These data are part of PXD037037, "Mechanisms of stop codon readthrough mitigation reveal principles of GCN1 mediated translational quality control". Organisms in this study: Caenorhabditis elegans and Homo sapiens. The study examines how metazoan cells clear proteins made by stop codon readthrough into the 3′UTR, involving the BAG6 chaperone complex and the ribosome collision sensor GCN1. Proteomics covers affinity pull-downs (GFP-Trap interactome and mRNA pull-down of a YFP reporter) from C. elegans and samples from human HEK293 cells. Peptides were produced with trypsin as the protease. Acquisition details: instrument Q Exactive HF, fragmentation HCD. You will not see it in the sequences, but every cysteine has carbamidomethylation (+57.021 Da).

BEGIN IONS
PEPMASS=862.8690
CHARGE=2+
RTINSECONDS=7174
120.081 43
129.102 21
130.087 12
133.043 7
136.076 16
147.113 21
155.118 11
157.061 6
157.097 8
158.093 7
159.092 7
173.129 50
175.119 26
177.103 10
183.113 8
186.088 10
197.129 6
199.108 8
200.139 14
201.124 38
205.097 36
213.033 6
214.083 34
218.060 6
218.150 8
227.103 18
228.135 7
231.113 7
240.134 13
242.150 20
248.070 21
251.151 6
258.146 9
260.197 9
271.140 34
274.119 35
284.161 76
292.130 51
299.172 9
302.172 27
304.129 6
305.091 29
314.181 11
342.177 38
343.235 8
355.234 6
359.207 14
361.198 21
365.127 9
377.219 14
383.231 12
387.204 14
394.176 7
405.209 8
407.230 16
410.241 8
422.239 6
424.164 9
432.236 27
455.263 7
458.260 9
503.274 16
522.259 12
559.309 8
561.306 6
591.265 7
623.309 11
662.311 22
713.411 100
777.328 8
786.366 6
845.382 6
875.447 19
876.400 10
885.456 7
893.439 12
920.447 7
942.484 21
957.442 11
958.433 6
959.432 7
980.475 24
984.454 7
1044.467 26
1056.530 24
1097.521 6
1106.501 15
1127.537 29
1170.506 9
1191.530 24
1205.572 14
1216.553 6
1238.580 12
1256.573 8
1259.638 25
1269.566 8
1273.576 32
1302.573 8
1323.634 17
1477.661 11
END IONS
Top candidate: SCGFGCNGGDPLAAWR (99%)
Modified residues: only the fixed ones
Molecular formula: C72H105N23O23S2
Species: Caenorhabditis elegans
Fragment assignments: 120.08 Imm-F, 133.04 Imm-C(cam), 158.09 y_1-NH3, 159.09 Imm-W, 175.12 y_1, 248.07 b_2, 305.09 b_3, 361.20 y_2, 365.13 internal-CGF, 432.24 y_3, 503.27 y_4, 713.41 y_6, 885.46 y_8, 942.48 y_9, 1056.53 y_10, 1216.55 y_11, 1273.58 y_12, 1477.66 y_14